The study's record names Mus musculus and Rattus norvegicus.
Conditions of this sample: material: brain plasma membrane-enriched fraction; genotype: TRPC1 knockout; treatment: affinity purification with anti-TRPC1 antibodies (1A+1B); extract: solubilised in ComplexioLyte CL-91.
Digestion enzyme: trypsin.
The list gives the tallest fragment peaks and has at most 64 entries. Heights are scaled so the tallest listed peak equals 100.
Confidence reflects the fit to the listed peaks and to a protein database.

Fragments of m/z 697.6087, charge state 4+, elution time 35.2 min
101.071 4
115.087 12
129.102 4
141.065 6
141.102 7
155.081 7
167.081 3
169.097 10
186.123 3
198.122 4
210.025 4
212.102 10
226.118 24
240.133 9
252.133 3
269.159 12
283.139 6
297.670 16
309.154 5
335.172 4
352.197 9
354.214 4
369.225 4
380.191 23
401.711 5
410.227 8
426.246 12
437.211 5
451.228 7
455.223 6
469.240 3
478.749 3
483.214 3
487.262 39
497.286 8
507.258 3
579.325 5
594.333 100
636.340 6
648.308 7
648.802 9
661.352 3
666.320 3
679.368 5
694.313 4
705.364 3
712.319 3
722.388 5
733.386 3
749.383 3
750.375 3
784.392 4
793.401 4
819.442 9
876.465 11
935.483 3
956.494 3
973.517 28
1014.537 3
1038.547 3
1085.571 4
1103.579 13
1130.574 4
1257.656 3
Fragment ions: imm Q at 101.07, b(2)-H2O+ at 141.07, internal AP-CO at 141.10, internal PG at 155.08, internal AP at 169.10, internal GK at 186.12, internal QP-CO at 198.12, b(3)-H2O+ at 212.10, internal QP at 226.12, internal APA at 240.13, internal PGP at 252.13, internal QPG at 283.14, y(6)++ at 297.67, b(4)-H2O+ at 309.15, y(3)-NH3+ at 352.20, internal KPQ at 354.21, y(3)+ at 369.23, b(5)-H2O+ at 380.19, y(8)-NH3++ at 401.71, y(8)++ at 410.23, y(4)+ at 426.25, b(6)-H2O+ at 451.23, b(6)+ at 469.24, y(10)-NH3++ at 478.75, internal PAAS(+27.99)Q at 483.21, y(10)++ at 487.26, y(5)+ at 497.29, internal PAGKPQ at 579.33, y(6)+ at 594.33, b(8)-H2O+ at 694.31, y(7)-NH3+ at 705.36, b(8)+ at 712.32, y(7)+ at 722.39, y(16)++ at 749.38, y(8)+ at 819.44, y(9)+ at 876.47, b(21)++ at 956.49, y(10)+ at 973.52, y(22)++ at 1038.55
Peptide: GTAPAAS(+27.99)QPAGKPQPGPTTAPGPQPAGPPR [long shot, 35%]